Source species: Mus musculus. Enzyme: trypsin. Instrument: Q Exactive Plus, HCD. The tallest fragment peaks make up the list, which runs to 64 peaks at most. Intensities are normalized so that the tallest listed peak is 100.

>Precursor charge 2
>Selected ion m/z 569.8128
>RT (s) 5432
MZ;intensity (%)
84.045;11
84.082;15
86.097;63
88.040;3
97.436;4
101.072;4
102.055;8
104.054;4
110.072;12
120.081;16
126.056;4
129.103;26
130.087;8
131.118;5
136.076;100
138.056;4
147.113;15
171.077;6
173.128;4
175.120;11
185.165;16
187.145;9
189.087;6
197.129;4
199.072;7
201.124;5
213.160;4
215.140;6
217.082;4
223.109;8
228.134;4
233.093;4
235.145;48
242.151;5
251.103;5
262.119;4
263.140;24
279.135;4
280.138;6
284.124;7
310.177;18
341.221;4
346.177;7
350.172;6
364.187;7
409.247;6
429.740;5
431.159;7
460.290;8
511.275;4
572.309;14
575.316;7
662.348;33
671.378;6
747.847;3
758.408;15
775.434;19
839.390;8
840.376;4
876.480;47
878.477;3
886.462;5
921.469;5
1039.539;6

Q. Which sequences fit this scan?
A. VYTLSDTIAR (prob. 99%)

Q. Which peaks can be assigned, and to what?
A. immonium Y = 136.076, immonium L/I = 86.097, a2+ = 235.145, y8+ = 876.480, y6+ = 662.348, b2+ = 263.140, y7+ = 775.434, y7-NH3+ = 758.408, y1+ = 175.120, int. TL-CO = 187.145, y4+ = 460.290, b3-H2O+ = 346.177, int. DT-H2O = 199.072, y5+ = 575.316, b3+ = 364.187, y9+ = 1039.539, int. TL = 215.140, int. DT-CO = 189.087, int. LS = 201.124, y8-H2O++ = 429.740, y9-H2O++ = 511.275, int. LS-CO = 173.128, int. DT = 217.082, int. TL-H2O = 197.129, immonium D = 88.040

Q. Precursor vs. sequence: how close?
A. Theoretical m/z = 569.8088, thus error = +7.1 ppm.

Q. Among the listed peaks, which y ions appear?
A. y1, y4, y5, y6, y7, y8 and y9.